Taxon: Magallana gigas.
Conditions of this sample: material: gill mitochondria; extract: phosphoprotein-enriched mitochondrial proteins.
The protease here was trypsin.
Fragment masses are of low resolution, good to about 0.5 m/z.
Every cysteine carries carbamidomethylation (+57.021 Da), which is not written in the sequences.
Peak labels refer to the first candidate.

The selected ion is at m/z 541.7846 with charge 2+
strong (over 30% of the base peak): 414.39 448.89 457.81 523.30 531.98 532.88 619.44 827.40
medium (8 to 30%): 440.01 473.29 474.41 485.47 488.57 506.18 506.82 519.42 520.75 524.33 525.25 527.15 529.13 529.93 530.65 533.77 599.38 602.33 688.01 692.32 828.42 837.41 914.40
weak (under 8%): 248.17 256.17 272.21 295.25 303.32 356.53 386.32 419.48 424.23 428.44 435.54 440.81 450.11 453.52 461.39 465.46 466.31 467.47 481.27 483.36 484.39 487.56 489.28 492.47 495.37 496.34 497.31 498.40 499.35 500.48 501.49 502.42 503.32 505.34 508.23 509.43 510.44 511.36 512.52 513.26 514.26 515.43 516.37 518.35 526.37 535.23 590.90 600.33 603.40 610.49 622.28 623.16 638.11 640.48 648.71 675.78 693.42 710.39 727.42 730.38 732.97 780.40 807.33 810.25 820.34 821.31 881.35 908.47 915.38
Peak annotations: 473.29 = y4, 602.33 = y5 +E, 730.38 = y6 +Q, 827.40 = y7 +P, 414.39 = y7^2, 914.40 = y8 +S, 457.81 = y8^2, 506.18 = y9^2 +P, 256.17 = b3 +APS, 481.27 = b5 +PQ, 780.40 = b8 +EGI, 908.47 = b9 +Q, 448.89 = y8-H2O^2, 532.88 = prec-H2O^2, 603.40 = y5+i, 828.42 = y7+i, 915.38 = y8+i
Likeliest peptide: APSPQEGIQR - very strong
Modifications: none | Molecular formula: C45H75N15O16 | Theoretical neutral mass: 1081.5516 Da